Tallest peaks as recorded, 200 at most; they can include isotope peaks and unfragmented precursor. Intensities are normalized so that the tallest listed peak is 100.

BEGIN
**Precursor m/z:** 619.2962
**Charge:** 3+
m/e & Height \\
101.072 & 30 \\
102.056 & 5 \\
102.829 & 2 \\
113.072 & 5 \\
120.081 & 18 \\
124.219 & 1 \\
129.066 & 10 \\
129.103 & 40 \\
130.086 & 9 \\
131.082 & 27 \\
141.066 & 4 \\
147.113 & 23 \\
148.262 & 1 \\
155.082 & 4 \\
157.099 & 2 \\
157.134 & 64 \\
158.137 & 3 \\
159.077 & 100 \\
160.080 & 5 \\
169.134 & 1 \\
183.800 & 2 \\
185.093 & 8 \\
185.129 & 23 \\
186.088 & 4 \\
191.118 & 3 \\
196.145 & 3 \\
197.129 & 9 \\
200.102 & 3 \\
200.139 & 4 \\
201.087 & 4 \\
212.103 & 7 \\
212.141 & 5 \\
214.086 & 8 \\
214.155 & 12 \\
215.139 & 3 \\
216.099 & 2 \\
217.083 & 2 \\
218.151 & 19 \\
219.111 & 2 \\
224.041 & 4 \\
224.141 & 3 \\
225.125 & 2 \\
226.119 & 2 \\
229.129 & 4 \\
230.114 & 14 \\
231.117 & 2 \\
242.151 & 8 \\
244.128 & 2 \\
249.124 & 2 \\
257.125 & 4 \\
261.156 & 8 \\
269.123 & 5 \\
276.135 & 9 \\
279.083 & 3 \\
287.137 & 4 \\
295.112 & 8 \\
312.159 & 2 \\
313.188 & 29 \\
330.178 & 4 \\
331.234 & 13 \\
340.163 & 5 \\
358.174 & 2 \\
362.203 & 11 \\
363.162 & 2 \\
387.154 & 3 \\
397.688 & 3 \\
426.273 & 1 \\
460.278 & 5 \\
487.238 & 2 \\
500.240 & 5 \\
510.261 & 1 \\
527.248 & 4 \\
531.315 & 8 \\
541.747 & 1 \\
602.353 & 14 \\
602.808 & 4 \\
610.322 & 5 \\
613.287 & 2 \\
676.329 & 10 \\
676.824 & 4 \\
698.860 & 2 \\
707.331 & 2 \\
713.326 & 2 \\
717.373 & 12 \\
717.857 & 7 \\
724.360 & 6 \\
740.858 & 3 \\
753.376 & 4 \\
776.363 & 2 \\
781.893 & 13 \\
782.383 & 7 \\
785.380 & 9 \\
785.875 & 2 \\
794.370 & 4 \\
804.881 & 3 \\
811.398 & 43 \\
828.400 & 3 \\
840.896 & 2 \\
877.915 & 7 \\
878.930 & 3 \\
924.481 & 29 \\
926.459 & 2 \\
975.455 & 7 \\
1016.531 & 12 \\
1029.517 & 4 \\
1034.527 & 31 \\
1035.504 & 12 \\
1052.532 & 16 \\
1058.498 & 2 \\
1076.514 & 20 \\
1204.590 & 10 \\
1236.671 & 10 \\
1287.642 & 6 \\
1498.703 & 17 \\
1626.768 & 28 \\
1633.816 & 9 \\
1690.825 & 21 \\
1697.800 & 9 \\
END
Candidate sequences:
1. TGAGAFM(ox)KTEEDAAELAK, near certain
PTMs: oxidation on M7 | Precursor mass error: -0.1 ppm | Matched intensity: 64% | Bonds covered: 16 of 17 | Protein match: Pyrimidine-nucleoside phosphorylase (pdp, P39142) | Organism: Bacillus subtilis | Precursor neutral mass: 1854.867 Da | Order not shown by the fragments: none
Annotation: y1 = 147.113, y2 = 218.151, y3 = 331.234, y4 = 460.278, y5 = 531.315, y6 = 602.353, y7 = 717.373, y9 = 975.455, y10 = 1076.514, y11 2+ = 602.808, y12 2+ = 676.329, y13 = 1498.703, y14 2+ = 785.380, y15 = 1626.768, y16 = 1697.800, y17 2+ = 877.915, b2 = 159.077, b3 = 230.114, b4 = 287.137, b5 = 358.174, y1-H2O = 129.103, y1-NH3 = 130.086, y2-H2O = 200.139, y8-H2O = 828.400, y10-H2O = 1058.498, y12-CH4SO = 1287.642, y13-H2O 2+ = 740.858, y14-CH4SO 2+ = 753.376, y14-H2O 2+ = 776.363, y15-H2O 2+ = 804.881, y16-CH4SO = 1633.816, y16-NH3 2+ = 840.896, y17-CH4SO = 1690.825, b2-H2O = 141.066, b3-H2O = 212.103, b4-H2O = 269.123, b5-H2O = 340.163, b6-H2O = 487.238, a2 = 131.082, a5 = 330.178, precursor-H2O 3+ = 613.287, GA-CO internal = 101.072, GA internal = 129.066, LA-CO internal = 157.134, LA internal = 185.129, GAG internal = 186.088, AF-CO internal = 191.118, AGA internal = 200.102, AE internal = 201.087, AF internal = 219.111, GAGA internal = 257.125, GAF internal = 276.135, FM(ox) internal = 295.112, EDAA internal = 387.154, imm. E = 102.056, imm. F = 120.081, LA-CO internal iso1 = 158.137, b2 iso1 = 160.080, b3 iso1 = 231.117, y12 2+ iso1 = 676.824

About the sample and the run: Sample origin: Bacillus subtilis subsp. subtilis str. 168. The protein sample was treated with trypsin for digestion. The peptides were measured on Q Exactive.